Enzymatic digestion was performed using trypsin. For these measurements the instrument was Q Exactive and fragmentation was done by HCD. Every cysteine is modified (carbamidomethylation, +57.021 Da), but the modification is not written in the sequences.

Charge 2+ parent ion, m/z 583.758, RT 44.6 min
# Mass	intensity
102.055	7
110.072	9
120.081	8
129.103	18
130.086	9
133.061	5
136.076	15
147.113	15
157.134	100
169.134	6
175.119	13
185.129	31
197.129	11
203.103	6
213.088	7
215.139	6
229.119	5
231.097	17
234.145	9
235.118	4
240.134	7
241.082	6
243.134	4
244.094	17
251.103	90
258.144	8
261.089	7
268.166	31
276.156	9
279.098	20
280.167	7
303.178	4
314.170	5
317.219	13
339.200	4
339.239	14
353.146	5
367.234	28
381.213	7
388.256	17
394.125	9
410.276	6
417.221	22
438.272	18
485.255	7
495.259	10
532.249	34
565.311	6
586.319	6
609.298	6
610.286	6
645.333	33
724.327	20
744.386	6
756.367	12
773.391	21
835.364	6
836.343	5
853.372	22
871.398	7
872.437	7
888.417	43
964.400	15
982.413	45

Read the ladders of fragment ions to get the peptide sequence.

Precursor: m/z 583.758; charge: 2+; neutral mass: 1165.501 Da.

Take water plus a proton (19.018) as the start and read the y series from the C-terminus:
y1 175.119: +156.101 = R
y2 303.178: +128.059 = Q
y3 417.221: +114.043 = N
y4 532.249: +115.028 = D
y5 645.333: +113.084 = L/I
y6 773.391: +128.058 = Q
y7 888.417: +115.026 = D
What remains between the final y ion and the whole peptide (MH+)? 278.09 = a mass that would fit D + Y, or F + M, or M + M(+15.99)

Take a proton (1.007) as the start and read the b series from the N-terminus:
b2 279.098: +278.091 = a mass that would fit D + Y, or F + M, or M + M(+15.99)
b3 394.125: +115.027 = D

Putting the steps together: {278.091}DQLDNQR. This is not a full sequence. L is written for L/I.

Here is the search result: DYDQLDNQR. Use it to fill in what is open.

278.091 = DY (calculated 278.090)
The peptide's calculated mass is 1165.500 Da.

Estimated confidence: 99%
Matched peaks:
175.119,y1
303.178,y2
417.221,y3
532.249,y4
645.333,y5
773.391,y6
888.417,y7
279.098,b2
394.125,b3
756.367,y6-NH3
871.398,y7-NH3
261.089,b2-H2O
251.103,a2
136.076,imm(Y)